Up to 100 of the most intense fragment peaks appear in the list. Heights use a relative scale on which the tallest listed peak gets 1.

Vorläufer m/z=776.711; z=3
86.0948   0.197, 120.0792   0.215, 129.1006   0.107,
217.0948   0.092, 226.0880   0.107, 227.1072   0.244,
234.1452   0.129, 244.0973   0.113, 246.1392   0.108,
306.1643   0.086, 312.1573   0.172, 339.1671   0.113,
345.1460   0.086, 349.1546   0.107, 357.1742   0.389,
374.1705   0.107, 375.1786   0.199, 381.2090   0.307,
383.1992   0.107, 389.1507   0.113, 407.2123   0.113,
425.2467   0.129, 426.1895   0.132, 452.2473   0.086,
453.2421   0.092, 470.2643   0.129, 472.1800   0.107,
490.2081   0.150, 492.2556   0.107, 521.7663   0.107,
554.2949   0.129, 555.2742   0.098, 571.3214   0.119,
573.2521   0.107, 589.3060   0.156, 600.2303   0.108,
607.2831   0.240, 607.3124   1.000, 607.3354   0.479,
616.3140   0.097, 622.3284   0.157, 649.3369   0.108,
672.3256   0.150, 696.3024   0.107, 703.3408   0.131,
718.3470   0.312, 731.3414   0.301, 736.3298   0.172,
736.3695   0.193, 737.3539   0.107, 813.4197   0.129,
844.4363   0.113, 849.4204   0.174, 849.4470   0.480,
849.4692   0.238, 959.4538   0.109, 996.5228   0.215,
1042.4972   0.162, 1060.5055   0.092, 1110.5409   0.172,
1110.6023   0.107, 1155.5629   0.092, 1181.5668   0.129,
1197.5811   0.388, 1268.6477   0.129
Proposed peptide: QDLITC[+57.0215]LDTASNFLEPEFSK - secure, 99%
Modified residues: carbamidomethylation on C6
Calculated mass: 2327.0991 Da
Explained intensity: 50%
Cleavages seen: 14 of 19
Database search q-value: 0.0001
Protein: Discoidin, CUB and LCCL domain-containing protein 2 (DCBLD2, Q96PD2)
Location: 190-209
Species: Homo sapiens
Neutral mass: 2327.111 Da
Order not shown by the fragments: Q1-D2, T5-C6, L14-E15, P16-E17, S19-K20
Peak labels: {"y5": 607.31, "y7": 849.45, "b3": 357.17, "y10": 1197.58, "y6-H2O": 718.35, "y3": 381.21, "b6": 731.34, "Imm-F": 120.08, "y8": 996.52, "Imm-L/I": 86.09, "y9": 1110.54, "b9-H2O": 1042.50, "y5-H2O": 589.31, "y2": 234.15, "b4": 470.26, "b3-H2O": 339.17, "b7": 844.44, "b2": 244.10, "internal-C[+57.0215]LD": 389.15, "b8": 959.45, "internal-SNF": 349.15, "internal-PEF": 374.17, "b4-NH3": 453.24, "b9": 1060.51, "b4-H2O": 452.25}

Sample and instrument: Origin (species): Homo sapiens. Human dermal fibroblast proteome digested, analysed without prefractionation on a two-meter-long monolithic silica C18 capillary column coupled to a TripleTOF 5600; searched with ProteinPilot, X!Tandem and Comet at 1% FDR. Proteins were subjected to digestion with trypsin. Acquisition was done on TripleTOF 5600.